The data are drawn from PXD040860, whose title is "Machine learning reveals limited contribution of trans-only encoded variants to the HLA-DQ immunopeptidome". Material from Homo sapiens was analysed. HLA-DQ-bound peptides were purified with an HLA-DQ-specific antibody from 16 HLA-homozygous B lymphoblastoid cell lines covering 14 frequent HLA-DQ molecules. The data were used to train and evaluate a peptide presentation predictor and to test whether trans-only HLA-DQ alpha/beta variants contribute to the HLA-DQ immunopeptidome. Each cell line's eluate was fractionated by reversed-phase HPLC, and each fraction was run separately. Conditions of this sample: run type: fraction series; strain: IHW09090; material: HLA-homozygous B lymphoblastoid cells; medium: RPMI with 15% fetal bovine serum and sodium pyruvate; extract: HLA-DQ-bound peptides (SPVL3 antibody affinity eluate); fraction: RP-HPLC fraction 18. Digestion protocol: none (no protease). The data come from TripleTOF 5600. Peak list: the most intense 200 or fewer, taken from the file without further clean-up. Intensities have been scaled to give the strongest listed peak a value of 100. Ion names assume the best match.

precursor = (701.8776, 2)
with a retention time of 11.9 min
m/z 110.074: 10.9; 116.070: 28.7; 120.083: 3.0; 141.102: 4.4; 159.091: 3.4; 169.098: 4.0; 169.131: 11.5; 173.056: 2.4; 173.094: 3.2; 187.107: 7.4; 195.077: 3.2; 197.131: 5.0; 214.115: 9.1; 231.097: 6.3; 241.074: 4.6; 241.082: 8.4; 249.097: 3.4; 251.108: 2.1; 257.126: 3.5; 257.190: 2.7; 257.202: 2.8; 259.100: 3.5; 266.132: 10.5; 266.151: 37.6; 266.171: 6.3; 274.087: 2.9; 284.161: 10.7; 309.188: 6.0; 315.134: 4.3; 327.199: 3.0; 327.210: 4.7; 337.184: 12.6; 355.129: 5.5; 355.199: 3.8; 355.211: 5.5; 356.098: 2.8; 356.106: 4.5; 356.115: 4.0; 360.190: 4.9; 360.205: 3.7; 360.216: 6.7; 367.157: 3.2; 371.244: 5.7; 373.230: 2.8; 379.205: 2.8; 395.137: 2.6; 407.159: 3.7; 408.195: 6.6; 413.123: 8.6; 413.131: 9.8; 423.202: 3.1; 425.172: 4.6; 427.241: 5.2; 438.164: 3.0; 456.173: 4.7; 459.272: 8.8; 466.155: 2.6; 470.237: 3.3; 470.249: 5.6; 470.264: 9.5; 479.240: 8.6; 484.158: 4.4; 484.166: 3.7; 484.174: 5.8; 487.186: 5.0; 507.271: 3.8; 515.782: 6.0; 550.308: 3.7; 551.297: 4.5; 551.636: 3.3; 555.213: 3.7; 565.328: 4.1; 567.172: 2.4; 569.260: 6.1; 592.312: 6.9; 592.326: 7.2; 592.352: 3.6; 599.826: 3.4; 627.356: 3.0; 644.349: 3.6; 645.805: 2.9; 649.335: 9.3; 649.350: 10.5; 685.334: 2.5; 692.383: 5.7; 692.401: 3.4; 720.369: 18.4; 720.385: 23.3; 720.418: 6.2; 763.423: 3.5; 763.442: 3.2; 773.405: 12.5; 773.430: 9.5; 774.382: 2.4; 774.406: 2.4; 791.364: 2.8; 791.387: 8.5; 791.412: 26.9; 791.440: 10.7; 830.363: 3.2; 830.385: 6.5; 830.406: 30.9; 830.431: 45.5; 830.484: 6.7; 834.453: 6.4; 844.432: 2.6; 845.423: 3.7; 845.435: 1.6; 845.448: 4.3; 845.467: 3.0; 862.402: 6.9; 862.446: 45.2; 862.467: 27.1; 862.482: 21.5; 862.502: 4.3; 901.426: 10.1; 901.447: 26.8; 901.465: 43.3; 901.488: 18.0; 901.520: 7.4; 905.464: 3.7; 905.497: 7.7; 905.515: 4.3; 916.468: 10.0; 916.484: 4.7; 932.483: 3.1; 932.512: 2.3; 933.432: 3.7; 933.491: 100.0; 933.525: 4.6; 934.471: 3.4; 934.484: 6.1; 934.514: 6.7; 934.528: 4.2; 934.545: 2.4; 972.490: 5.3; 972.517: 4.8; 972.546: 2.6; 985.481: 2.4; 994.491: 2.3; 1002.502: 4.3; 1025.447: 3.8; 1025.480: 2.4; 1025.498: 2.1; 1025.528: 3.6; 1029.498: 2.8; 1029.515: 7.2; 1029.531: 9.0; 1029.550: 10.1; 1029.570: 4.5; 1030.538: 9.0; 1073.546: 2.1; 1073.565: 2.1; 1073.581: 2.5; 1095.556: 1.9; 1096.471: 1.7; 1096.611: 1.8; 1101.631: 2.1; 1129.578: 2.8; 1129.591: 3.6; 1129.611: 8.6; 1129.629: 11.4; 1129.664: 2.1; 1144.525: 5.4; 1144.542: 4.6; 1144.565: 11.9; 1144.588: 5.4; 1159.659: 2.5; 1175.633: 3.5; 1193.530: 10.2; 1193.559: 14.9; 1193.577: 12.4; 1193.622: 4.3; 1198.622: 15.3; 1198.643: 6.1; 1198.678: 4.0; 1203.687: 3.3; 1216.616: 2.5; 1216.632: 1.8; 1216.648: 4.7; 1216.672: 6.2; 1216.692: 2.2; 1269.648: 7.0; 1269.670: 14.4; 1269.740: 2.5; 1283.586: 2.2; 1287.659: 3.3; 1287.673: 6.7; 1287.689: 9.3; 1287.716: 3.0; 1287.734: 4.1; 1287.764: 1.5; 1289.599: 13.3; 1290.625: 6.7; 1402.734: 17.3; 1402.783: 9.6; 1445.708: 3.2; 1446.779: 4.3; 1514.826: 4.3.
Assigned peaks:
m/z 116.070: y_1
m/z 187.107: y_2
m/z 470.264: y_5
m/z 214.115: b_2
m/z 327.199: b_3
m/z 592.326: b_5
m/z 649.335: b_6
m/z 720.385: b_7
m/z 791.412: b_8
m/z 862.446: b_9
m/z 933.491: b_10
m/z 515.782: b_11²⁺
m/z 1129.611: b_12
m/z 1216.648: b_13
m/z 1287.673: b_14
m/z 644.349: b_14²⁺
m/z 169.098: y_2-H2O
m/z 355.199: y_4-H2O
m/z 309.188: b_3-H2O
m/z 773.405: b_8-H2O
m/z 774.382: b_8-NH3
m/z 844.432: b_9-H2O
m/z 845.423: b_9-NH3
m/z 916.468: b_10-NH3
m/z 1198.643: b_13-H2O
m/z 599.826: b_13-H2O²⁺
m/z 1269.670: b_14-H2O
m/z 692.383: a_7
m/z 763.423: a_8
m/z 834.453: a_9
m/z 905.497: a_10
m/z 1402.734: precursor
m/z 266.151: int(PVS-H2O)
m/z 284.161: int(PVS)
m/z 379.205: int(LQH)
m/z 110.074: imm. H
m/z 774.406: b_8-H2O isotope
m/z 845.435: b_9-H2O isotope
Best candidate: NVLQHGAAAAPVSAP
Chance of being right: 99%
Modifications: none; Calculated mass: 1401.7365 Da; Precursor mass error: +3.0 ppm; Matched intensity: 32%; Backbone bonds with an ion: 12 of 14; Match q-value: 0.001; Protein match: Interleukin-4 receptor subunit alpha (IL4R, P24394); Precursor neutral mass: 1401.741 Da